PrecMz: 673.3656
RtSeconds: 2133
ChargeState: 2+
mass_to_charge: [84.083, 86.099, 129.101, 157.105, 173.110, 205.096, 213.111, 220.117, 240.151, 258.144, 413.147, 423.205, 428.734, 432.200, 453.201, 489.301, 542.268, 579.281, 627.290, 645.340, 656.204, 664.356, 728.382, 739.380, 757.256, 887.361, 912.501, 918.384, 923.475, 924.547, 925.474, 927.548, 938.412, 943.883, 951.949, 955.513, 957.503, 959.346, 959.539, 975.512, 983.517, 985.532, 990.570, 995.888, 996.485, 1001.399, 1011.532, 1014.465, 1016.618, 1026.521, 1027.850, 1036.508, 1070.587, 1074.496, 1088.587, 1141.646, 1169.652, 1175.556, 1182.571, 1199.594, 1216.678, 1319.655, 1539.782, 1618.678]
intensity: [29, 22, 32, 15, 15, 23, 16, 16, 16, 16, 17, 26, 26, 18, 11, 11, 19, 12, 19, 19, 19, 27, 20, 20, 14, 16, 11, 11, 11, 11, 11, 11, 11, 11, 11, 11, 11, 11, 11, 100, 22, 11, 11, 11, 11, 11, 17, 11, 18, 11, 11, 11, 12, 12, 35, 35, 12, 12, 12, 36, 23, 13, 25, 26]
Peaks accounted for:
m/z 205.096: y1
m/z 489.301: y3
m/z 975.512: y6
m/z 1088.587: y7
m/z 258.144: b2
m/z 985.532: b7
m/z 1141.646: b8
m/z 1199.594: y8-H2O
m/z 664.356: precursor-H2O^2+
m/z 86.099: imm L/I
Interpretation: KEIYHWKRW
Confidence: probable, 90%
Error: +5.6 ppm; Share of listed intensity explained: 28%

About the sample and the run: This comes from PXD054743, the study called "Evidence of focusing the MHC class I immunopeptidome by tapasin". Source organism: Homo sapiens. Non-denaturing cell lysis, MHC class I immunoaffinity purification with pan-HLA class I antibody W6/32, acid elution of peptides, fractionation into 9 peptide pools per line; DDA on a SCIEX TripleTOF 5600+. Sample details: strain: LCL 721.220; material: B-lymphoblast cell line; genotype: HLA-B*44:05 with tapasin; extract: MHC class I immunoaffinity purified peptides, acid eluted; fraction: 6. The peptides were measured without protease digestion. Analysis was carried out on TripleTOF 5600.